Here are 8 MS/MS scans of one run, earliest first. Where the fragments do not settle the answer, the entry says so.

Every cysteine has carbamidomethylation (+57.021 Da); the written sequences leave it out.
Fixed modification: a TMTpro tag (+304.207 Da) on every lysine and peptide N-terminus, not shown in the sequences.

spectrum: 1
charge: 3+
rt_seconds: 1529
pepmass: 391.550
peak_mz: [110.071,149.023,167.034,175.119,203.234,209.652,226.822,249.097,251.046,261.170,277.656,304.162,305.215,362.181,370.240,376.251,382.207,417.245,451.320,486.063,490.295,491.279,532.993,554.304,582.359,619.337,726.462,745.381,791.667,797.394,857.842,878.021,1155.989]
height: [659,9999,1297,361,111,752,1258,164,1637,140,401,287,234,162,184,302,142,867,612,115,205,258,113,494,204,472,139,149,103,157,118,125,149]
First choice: AN(+0.98)QHLER, likely; else ANQ(+0.98)HLER, unlikely
These differ only in where the modification sits.
Fragment assignments for the leading candidate: 110.071 [imm H], 175.119 [y1+], 277.656 [y4++], 304.162 [y2+], 305.215 [intact tag], 376.251 [b1+], 417.245 [y3+], 491.279 [b2+], 554.304 [y4+], 619.337 [b3+], 797.394 [y6+]

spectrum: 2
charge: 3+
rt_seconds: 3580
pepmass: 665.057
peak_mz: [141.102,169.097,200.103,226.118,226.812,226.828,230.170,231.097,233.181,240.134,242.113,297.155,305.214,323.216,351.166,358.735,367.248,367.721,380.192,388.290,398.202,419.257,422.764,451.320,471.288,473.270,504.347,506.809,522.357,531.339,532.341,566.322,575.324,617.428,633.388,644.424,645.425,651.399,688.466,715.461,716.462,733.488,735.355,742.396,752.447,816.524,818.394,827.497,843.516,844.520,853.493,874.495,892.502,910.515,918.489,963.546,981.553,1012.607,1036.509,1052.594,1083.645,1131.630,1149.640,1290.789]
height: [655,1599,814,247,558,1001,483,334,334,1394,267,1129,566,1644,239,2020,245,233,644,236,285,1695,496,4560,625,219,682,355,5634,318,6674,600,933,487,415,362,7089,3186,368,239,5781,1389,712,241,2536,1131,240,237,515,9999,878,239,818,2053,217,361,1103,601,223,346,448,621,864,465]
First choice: NLLAQPAAGTTEAK, confident
Modifications: only the fixed ones
Calculated monoisotopic mass: 1992.1501 Da
Order not fixed by the main ion series: none
Fragment assignments: 141.102 [PA-CO internal], 169.097 [PA internal], 200.103 [AQ internal], 226.118 [QP internal], 231.097 [TE internal], 240.134 [PAA internal], 297.155 [AQP internal], 305.214 [intact tag], 367.721 [y4-H2O++], 398.202 [PAAGT internal], 419.257 [b1+], 451.320 [y1+], 504.347 [a2+], 522.357 [y2+], 532.341 [b2+], 566.322 [y9-H2O++], 575.324 [y9++], 617.428 [a3+], 633.388 [y3-H2O+], 645.425 [b3+], 651.399 [y3+], 688.466 [a4+], 716.462 [b4+], 752.447 [y4+], 816.524 [a5+], 827.497 [b5-NH3+], 844.520 [b5+], 853.493 [y5+], 892.502 [y6-H2O+], 910.515 [y6+], 963.546 [y7-H2O+], 981.553 [y7+], 1012.607 [b7+], 1052.594 [y8+], 1083.645 [b8+], 1131.630 [y9-H2O+], 1149.640 [y9+]

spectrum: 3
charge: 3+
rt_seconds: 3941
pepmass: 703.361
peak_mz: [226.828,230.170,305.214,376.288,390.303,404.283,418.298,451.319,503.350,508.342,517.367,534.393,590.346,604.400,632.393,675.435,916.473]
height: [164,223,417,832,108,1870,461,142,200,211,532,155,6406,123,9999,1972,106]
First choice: TTFFDNGFNDHGK, probable
Modifications: only the fixed ones
Calculated monoisotopic mass: 2107.0620 Da
Order not fixed by the main ion series: T1-D5, N6-H11
Fragment assignments: 305.214 [intact tag], 451.319 [y1+], 508.342 [y2+], 916.473 [b5+]

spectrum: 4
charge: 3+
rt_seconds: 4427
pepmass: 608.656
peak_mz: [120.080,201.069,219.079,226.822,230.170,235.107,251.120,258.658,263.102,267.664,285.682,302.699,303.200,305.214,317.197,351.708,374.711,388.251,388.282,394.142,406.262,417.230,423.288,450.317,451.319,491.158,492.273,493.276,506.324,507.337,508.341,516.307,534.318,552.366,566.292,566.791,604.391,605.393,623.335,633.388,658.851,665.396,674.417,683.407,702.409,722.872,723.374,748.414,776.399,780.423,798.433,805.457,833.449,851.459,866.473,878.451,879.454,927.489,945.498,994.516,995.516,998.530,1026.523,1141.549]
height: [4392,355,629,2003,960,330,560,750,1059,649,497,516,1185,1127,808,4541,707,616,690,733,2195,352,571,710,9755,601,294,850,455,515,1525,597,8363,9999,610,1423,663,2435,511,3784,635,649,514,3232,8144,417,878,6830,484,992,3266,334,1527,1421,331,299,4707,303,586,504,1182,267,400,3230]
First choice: TQVS(+27.99)MFDMTK, probable
Modifications: formylation on S4
Calculated monoisotopic mass: 1822.9454 Da
Order not fixed by the main ion series: none
Fragment assignments: 120.080 [imm F], 235.107 [FD-CO internal], 263.102 [FD internal], 305.214 [intact tag], 394.142 [S(+27.99)MF internal], 406.262 [b1+], 451.319 [y1+], 506.324 [a2+], 516.307 [b2-H2O+], 534.318 [b2+], 552.366 [y2+], 605.393 [a3+], 633.388 [b3+], 665.396 [y3-H2O+], 683.407 [y3+], 748.414 [b4+], 780.423 [y4-H2O+], 798.433 [y4+], 851.459 [a5+], 879.454 [b5+], 927.489 [y5-H2O+], 945.498 [y5+], 998.530 [a6+], 1026.523 [b6+], 1141.549 [b7+]

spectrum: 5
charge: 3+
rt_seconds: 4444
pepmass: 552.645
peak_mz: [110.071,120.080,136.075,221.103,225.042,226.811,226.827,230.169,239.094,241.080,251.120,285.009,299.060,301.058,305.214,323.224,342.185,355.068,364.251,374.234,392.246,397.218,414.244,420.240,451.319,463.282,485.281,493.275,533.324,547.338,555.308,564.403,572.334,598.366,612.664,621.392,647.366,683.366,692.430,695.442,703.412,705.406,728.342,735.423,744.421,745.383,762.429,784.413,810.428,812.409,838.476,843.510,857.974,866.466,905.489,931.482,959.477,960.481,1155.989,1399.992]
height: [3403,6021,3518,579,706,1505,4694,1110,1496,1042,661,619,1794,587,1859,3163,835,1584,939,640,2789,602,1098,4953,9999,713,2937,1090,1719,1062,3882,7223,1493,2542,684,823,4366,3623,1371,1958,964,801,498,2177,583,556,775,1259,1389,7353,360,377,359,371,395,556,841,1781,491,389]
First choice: SYQEFMLK selected as M+2, confident
Modifications: only the fixed ones
Calculated monoisotopic mass: 1652.9093 Da
Order not fixed by the main ion series: none
Fragment assignments: 120.080 [imm F], 136.075 [imm Y], 305.214 [intact tag], 364.251 [a1+], 392.246 [b1+], 451.319 [y1+], 555.308 [b2+], 564.403 [y2+], 683.366 [b3+], 695.442 [y3+], 784.413 [a4+], 812.409 [b4+], 931.482 [a5+], 959.477 [b5+], 960.481 [b5+ iso1]

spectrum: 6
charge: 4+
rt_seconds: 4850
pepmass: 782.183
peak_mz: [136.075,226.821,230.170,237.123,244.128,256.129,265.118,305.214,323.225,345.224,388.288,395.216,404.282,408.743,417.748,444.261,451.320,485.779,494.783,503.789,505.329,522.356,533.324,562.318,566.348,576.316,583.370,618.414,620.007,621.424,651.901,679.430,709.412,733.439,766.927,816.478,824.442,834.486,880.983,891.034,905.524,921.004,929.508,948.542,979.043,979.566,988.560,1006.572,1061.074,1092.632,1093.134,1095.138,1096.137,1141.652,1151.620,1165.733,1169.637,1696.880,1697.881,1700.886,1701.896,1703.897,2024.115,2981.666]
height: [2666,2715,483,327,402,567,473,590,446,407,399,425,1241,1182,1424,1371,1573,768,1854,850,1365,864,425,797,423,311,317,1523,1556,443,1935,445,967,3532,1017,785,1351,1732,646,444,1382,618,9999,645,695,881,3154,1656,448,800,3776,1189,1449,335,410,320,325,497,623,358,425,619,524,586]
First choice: VTLDTATYVPIDDDHKW(+3.99)VVLGR, probable
Modifications: oxidation to kynurenine on W17
Calculated monoisotopic mass: 3124.7054 Da
Order not fixed by the main ion series: K16-V19, L20-R22
Fragment assignments: 136.075 [imm Y], 237.123 [TY-CO internal], 265.118 [TY internal], 305.214 [intact tag], 345.224 [y3+], 404.282 [b1+], 505.329 [b2+], 583.370 [y7++], 618.414 [b3+], 620.007 [y13+++], 651.901 [y8++], 709.412 [y9++], 733.439 [b4+], 766.927 [y10++], 816.478 [b5-H2O+], 824.442 [y11++], 834.486 [b5+], 880.983 [y12++], 905.524 [b6+], 929.508 [y13++], 979.043 [y14++], 988.560 [b7-H2O+], 1006.572 [b7+], 1151.620 [b8-H2O+], 1165.733 [y7+], 1169.637 [b8+]

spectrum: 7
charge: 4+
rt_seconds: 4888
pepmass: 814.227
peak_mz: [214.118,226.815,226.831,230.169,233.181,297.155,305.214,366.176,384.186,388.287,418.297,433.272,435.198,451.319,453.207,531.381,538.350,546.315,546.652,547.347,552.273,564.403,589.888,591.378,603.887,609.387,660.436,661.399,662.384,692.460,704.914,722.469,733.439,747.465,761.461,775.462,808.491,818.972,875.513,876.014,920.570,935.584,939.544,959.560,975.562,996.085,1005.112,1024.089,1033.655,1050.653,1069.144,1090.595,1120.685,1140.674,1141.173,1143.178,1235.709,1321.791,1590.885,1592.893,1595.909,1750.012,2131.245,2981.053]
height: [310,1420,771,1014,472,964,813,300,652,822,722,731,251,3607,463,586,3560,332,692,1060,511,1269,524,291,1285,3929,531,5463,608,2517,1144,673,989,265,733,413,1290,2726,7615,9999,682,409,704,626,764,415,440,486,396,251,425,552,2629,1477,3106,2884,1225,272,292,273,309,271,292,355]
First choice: LISDLEN(+0.98)NKIPAQSSVVNLASK, probable
Modifications: deamidation on N7
Calculated monoisotopic mass: 3252.8751 Da
Order not fixed by the main ion series: S3-D4, L5-E6, N8-K9, P11-A12, Q13-V16, V17-N18
Fragment assignments: 297.155 [PAQ internal], 305.214 [intact tag], 384.186 [PAQS internal], 418.297 [b1+], 451.319 [y1+], 531.381 [b2+], 538.350 [y2+], 591.378 [y3-H2O+], 609.387 [y3+], 660.436 [NKI internal], 722.469 [y4+], 733.439 [b4+], 775.462 [N(+0.98)NKI internal], 818.972 [b9++], 875.513 [b10++], 876.014 [b10++ iso1], 935.584 [y6+], 959.560 [b12++], 975.562 [b6+], 1090.595 [b7+], 1750.012 [b10+]

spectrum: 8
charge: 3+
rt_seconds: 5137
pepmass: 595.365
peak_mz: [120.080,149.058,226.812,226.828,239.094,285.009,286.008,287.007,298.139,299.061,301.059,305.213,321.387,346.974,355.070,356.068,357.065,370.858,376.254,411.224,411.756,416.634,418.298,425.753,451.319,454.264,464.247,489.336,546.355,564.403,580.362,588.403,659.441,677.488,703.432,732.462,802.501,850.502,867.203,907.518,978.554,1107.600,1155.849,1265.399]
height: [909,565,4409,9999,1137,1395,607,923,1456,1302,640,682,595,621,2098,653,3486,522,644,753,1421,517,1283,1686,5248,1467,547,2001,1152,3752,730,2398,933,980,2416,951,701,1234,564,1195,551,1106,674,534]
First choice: LAVN(+0.98)FGAEILK, confident
Modifications: deamidation on N4
Calculated monoisotopic mass: 1783.0741 Da
Order not fixed by the main ion series: none
Fragment assignments: 120.080 [imm F], 305.213 [intact tag], 418.298 [b1+], 451.319 [y1+], 489.336 [b2+], 564.403 [y2+], 588.403 [b3+], 677.488 [y3+], 703.432 [b4+], 850.502 [b5+], 907.518 [b6+], 978.554 [b7+], 1107.600 [b8+]

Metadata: The proteins were cleaved with trypsin. Measured on Orbitrap Fusion Lumos.